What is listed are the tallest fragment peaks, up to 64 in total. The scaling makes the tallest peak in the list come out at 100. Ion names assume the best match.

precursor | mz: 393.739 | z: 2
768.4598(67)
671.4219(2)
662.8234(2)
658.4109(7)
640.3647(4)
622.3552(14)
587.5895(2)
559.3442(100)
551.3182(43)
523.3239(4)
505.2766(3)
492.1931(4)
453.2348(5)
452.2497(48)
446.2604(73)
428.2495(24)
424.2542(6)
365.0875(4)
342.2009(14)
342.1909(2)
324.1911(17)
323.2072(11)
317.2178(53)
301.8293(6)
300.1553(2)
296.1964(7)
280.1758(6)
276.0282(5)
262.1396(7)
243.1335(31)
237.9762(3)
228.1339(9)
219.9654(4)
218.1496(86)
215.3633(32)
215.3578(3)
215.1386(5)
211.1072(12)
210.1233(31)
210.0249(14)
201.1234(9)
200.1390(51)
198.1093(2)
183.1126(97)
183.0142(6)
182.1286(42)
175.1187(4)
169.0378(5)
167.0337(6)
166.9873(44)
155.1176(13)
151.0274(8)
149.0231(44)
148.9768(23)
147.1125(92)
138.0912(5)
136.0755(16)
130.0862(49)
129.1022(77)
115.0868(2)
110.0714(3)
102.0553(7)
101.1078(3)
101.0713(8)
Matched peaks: 147.1125 = y1 +K | 218.1496 = y2 +A | 317.2178 = y3 +V | 446.2604 = y4 +E | 559.3442 = y5 +I | 280.1758 = y5(2+) | 658.4109 = y6 +V | 228.1339 = b2 +QV | 640.3647 = b6 | 129.1022 = y1-H2O | 130.0862 = y1-NH3 | 201.1234 = y2-NH3 | 428.2495 = y4-H2O | 210.1233 = b2-H2O | 211.1072 = b2-NH3 | 323.2072 = b3-H2O | 324.1911 = b3-NH3 | 452.2497 = b4-H2O | 453.2348 = b4-NH3 | 551.3182 = b5-H2O | 622.3552 = b6-H2O | 101.0713 = a1 | 200.1390 = a2 | 215.1386 = int. IE-CO | 243.1335 = int. IE | 300.1553 = int. EVA | 342.2009 = int. VIE | 101.1078 = Imm-K | 102.0553 = Imm-E
Sequence: QVIEVAK - very high
Elemental formula: C35H63N9O11
Calculated mass: 785.4647 Da
Cleavages seen: 6 of 6
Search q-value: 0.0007
Protein: UDP-glucose 4-epimerase (galE, P73887)
Protein's organism: Synechocystis sp.
Observed mass: 785.463 Da
Stretches of unproven order: none

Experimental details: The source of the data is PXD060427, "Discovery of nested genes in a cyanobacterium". Sample organism: Synechocystis sp. PCC 6803. Recorded for this sample: strain: PCC 6803 wild type; material: cells; genotype: wild type carrying rhamnose-inducible FLAG-tagged protein plasmid; medium: CD medium, high-density cultivation; time: 24 h after rhamnose induction; extract: anti-FLAG co-immunoprecipitation eluate. Protein digestion was performed with trypsin. The measurements were made on Q Exactive HF. The peak lists were processed by MaxQuant, which moves fragments of known charge to their 1+ m/z.